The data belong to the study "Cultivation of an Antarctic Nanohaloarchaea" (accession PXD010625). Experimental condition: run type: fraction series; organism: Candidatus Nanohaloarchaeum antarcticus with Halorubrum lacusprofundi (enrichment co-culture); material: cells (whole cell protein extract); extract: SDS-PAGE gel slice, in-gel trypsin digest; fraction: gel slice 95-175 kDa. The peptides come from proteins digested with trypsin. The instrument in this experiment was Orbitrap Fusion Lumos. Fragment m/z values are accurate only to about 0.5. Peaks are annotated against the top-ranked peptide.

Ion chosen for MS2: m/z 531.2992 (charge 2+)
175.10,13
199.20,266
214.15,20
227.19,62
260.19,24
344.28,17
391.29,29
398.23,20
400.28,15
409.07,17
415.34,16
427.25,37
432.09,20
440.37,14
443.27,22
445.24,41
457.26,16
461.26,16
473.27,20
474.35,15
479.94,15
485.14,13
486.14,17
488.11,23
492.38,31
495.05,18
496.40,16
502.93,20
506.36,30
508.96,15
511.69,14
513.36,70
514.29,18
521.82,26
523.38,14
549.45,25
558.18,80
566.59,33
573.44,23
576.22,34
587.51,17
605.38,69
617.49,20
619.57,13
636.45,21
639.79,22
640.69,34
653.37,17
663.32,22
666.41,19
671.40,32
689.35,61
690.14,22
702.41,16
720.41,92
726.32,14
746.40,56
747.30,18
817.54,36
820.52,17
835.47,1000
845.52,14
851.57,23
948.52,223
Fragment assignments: 260.19 = y2+ | 391.29 = y3+ | 492.38 = y4+ | 605.38 = y5+ | 720.41 = y6+ | 835.47 = y7+ | 948.52 = y8+ | 227.19 = b2+ | 671.40 = b6+ | 817.54 = y7-H2O+ | 199.20 = a2+
Suggested sequence: LIDDLTMLK, very high, 99%
Modified residues: none; Molecular formula: C47H84N10O15S; Calculated mass: 1060.5838 Da; Explained intensity: 60%; Backbone bonds with an ion: 7 of 8; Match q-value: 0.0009; Order taken from the database: L8-K9